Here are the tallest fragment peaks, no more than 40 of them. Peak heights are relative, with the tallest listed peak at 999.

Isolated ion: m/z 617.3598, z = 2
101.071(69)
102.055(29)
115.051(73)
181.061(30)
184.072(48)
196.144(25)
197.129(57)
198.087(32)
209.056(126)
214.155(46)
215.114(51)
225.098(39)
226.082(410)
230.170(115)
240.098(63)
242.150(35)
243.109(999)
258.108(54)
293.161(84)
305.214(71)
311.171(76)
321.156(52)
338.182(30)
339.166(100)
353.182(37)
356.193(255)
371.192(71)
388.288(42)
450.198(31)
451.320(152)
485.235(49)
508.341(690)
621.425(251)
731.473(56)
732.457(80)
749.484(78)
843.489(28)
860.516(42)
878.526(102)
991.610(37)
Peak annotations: 451.320 y1; 508.341 y2; 621.425 y3; 749.484 y4; 878.526 y5; 991.610 y6; 243.109 b2; 356.193 b3; 485.235 b4; 731.473 y4-H2O; 732.457 y4-NH3; 860.516 y5-H2O; 225.098 b2-H2O; 226.082 b2-NH3; 338.182 b3-H2O; 339.166 b3-NH3; 215.114 a2; 214.155 int(QI-CO); 240.098 int(EQ-H2O); 242.150 int(QI); 258.108 int(EQ); 353.182 int(QIE-H2O); 371.192 int(QIE); 101.071 imm(Q); 102.055 imm(E); 305.214 tag ion
First choice: NQIEQLGK(tmtpro)
Est. probability: 0.99
Mods: a TMTpro tag on K8
Theoretical neutral mass: 1232.7049 Da
Precursor error: +0.1 ppm
Explained intensity: 83%
From protein: Alpha-aminoadipic semialdehyde synthase, mitochondrial (AASS, Q9UDR5)
Location: 515-522
Taxon: Homo sapiens
Precursor neutral mass: 1232.705 Da
Residues the ladder does not order: N1-Q2

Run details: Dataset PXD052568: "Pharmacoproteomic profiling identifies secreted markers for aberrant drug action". Sample species: Homo sapiens. The peptides come from proteins digested with trypsin.